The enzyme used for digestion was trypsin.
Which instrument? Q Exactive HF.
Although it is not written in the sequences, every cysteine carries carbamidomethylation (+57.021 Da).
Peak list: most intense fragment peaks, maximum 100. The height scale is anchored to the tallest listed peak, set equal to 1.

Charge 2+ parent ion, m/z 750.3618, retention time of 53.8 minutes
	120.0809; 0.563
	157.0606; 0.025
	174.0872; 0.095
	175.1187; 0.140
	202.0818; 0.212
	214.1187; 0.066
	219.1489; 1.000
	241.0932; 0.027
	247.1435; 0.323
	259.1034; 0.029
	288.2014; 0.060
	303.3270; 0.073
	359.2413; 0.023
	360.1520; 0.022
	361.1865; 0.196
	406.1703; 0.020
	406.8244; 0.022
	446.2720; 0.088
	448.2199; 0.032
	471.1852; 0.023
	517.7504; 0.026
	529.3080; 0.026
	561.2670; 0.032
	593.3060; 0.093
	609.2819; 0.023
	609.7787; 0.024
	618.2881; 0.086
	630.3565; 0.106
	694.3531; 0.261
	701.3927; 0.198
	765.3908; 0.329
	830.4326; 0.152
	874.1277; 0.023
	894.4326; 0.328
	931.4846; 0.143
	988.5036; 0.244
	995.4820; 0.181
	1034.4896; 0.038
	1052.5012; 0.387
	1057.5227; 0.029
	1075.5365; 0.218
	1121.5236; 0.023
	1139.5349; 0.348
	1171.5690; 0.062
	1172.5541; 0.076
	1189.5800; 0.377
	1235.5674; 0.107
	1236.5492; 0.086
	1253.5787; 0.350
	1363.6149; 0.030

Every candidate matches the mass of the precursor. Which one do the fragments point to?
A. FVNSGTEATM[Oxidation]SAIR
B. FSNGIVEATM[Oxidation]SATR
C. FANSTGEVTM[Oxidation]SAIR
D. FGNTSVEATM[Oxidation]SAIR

Choose A, FVNSGTEATM[Oxidation]SAIR. Tally of matched b and y ions: 15 for A, 2 for B, 6 for C and 8 for D.

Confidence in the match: secure
Fragment ions:
mz,ion
175.1187,y1
288.2014,y2
359.2413,y3
446.2720,y4
593.3060,y5
694.3531,y6
765.3908,y7
894.4326,y8
995.4820,y9
1052.5012,y10
1139.5349,y11
1253.5787,y12
247.1435,b2
361.1865,b3
448.2199,b4
529.3080,y5-64
630.3565,y6-64
701.3927,y7-64
830.4326,y8-64
931.4846,y9-64
988.5036,y10-64
1034.4896,y10-18
517.7504,y10-18^2
1075.5365,y11-64
1121.5236,y11-18
561.2670,y11-18^2
1189.5800,y12-64
1235.5674,y12-18
1236.5492,y12-17
618.2881,y12-18^2
219.1489,a2
174.0872,NS-28 internal
202.0818,NS internal
214.1187,VN internal
241.0932,NSG-18 internal
259.1034,NSG internal
360.1520,NSGT internal
120.0809,immonium F